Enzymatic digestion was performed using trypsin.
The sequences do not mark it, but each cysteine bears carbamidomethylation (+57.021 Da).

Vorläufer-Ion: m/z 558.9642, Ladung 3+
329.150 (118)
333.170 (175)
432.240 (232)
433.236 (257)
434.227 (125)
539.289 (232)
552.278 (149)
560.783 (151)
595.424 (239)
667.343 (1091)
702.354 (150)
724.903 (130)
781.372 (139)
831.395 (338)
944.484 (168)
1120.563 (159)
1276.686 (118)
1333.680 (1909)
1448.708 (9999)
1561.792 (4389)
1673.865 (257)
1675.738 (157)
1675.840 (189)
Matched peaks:
333.17 y3
432.24 y4
1120.56 y9
560.78 y9²⁺
1333.68 y11
667.34 y11²⁺
1448.71 y12
1561.79 y13
Proposed peptide: IIDGRPLYEWVGEK (confidence 0.70); alternatively LIDGRPLYEWVGEK (confidence 0.25)
The I/L forms fit the peaks equally well.